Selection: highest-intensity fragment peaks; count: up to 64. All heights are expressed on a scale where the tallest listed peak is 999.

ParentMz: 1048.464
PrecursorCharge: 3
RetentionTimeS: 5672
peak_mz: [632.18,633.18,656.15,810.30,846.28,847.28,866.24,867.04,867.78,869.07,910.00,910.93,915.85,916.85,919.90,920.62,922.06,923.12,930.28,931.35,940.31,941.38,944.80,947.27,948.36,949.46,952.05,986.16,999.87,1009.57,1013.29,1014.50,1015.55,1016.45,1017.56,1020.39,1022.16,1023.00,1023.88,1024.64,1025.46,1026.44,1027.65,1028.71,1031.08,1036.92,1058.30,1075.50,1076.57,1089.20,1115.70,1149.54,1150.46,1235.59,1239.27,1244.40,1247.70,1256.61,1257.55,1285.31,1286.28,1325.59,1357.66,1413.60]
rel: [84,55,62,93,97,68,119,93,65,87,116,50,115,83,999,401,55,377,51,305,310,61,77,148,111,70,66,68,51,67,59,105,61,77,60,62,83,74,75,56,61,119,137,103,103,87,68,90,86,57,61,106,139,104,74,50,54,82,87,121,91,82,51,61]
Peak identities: 632.18 (y5) | 846.28 (y7) | 947.27 (y8) | 1075.50 (y9) | 1325.59 (y11) | 1244.40 (y22 2+) | 656.15 (b5) | 1285.31 (b11) | 810.30 (b14 2+) | 866.24 (b15 2+) | 910.00 (b16 2+) | 1149.54 (b20 2+) | 1256.61 (b22 2+) | 1235.59 (y22-H2O 2+) | 847.28 (y7 13C) | 948.36 (y8 13C) | 1286.28 (b11 13C)
Peptide call: [+57.0215]-FGSFC[+57.0215]PTTC[+57.0215]GIADFLSSYQTDVDNDLR - speculative
Neutral mass: 3142.370 Da

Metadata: The digestion used trypsin. The technique used to fragment the peptides was CID. The fragment scans are low resolution (about ±0.5 m/z).